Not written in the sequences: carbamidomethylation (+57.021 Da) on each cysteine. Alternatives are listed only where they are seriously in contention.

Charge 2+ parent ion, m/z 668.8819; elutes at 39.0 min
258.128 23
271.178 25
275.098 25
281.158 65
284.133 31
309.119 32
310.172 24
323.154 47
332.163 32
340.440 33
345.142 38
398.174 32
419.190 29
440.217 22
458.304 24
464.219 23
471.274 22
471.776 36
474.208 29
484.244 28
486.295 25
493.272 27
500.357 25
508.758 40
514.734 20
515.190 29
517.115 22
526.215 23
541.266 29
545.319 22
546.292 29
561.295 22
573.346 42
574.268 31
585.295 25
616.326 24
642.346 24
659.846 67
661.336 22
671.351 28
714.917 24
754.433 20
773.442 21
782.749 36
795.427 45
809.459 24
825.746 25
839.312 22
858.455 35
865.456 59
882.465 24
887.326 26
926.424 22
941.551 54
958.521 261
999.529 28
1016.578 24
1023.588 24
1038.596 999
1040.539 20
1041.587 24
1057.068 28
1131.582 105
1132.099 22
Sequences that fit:
* NALPPASLDVLAR (very high)
Formula: C59H101N17O18
Mass error: -1.3 ppm
Share of listed intensity explained: 41%
From protein: Tetratricopeptide repeat family protein (CCNA_01479, A0A0H3C7F9)
Protein positions: 628-640
Observed mass: 1335.749 Da
Stretches of unproven order: N1-L3, S7-L8, V10-R13
Fragment assignments:
m/z 271.178: a3
m/z 281.158: b3-H2O
m/z 458.304: y4
m/z 471.274: y9^2
m/z 484.244: internal-PASLD
m/z 493.272: b5
m/z 573.346: y5
m/z 773.442: y7
m/z 941.551: y9
m/z 1038.596: y10

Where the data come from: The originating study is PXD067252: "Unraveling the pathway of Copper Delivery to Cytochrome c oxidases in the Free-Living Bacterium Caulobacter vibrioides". The material is from Caulobacter vibrioides NA1000. Sample details: strain: NA1000; material: whole cells. Cleaved with trypsin. Instrument = timsTOF Pro.